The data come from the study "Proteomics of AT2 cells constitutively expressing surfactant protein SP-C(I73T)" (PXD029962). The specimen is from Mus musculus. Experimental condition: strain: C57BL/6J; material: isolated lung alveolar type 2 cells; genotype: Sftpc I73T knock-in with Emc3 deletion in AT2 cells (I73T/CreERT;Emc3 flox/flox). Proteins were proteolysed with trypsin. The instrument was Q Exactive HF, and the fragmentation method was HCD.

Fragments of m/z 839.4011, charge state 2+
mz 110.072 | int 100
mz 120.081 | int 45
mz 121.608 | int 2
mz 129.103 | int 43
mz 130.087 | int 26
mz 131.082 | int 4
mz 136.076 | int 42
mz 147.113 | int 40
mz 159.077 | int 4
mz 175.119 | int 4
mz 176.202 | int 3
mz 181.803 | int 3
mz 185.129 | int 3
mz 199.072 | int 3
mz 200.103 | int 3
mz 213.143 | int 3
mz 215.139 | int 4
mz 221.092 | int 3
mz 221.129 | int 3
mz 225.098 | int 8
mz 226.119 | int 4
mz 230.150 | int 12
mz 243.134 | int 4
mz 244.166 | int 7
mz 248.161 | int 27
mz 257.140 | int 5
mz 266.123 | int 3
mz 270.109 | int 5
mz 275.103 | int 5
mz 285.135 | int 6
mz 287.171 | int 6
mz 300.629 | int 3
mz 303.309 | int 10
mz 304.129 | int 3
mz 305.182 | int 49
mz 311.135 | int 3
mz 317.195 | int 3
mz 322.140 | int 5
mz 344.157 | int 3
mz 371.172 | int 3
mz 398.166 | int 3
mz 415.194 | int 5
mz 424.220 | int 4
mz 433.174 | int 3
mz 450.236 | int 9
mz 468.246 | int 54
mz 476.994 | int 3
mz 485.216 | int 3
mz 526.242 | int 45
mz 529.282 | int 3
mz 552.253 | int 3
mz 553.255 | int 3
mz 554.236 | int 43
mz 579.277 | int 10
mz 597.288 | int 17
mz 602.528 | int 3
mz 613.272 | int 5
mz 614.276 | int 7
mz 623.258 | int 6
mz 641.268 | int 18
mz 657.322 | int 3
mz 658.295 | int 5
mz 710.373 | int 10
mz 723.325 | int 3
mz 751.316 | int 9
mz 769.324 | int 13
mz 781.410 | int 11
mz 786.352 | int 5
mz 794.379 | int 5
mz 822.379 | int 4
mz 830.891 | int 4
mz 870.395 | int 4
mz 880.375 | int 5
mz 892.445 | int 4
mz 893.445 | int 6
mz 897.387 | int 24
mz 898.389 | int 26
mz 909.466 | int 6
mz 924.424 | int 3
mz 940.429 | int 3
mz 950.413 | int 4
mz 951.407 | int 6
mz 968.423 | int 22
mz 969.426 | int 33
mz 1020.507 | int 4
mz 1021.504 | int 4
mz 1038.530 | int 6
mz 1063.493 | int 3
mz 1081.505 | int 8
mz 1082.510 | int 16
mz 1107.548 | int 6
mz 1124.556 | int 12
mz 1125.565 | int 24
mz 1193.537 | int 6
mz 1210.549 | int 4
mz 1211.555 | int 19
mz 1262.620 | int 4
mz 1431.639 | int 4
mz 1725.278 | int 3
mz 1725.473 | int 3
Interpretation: [-17.0265]-QGTFHSQQALEYGTK
Match confidence: 99%
Calculated mass: 1676.7794 Da
Share of listed intensity explained: 76%
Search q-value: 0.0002
Protein's organism: Mus musculus
Precursor neutral mass: 1676.788 Da
Annotated peaks:
110.072  imm. H
468.246  y4
305.182  y3
526.242  a5
120.081  imm. F
129.103  y1-H2O
554.236  b5
136.076  imm. Y
147.113  y1
248.161  y2
898.389  b8 isotope
130.087  y1-NH3
897.387  b8
968.423  b9
641.268  b6
597.288  y5
769.324  b7
1124.556  y10
230.150  y2-H2O
781.410  y7
710.373  y6
579.277  y5-H2O
751.316  b7-H2O
450.236  y4-H2O
1081.505  b10
225.098  internal-HS
623.258  b6-H2O
909.466  y8
287.171  y3-H2O
285.135  internal-FH
322.140  internal-YGT
415.194  internal-SQQA
613.272  a6
270.109  b3
257.140  internal-FH-CO
1021.504  y9-NH3 isotope
243.134  internal-LE
892.445  y8-NH3
1210.549  b11
950.413  b9-H2O
131.082  internal-GT-CO
830.891  parent-NH3^2+
215.139  internal-LE-CO
159.077  internal-GT
1020.507  y9-NH3
1063.493  b10-H2O
304.129  internal-YGT-H2O
344.157  internal-SQQ
940.429  a9
185.129  internal-AL
221.092  internal-YG
200.103  internal-QA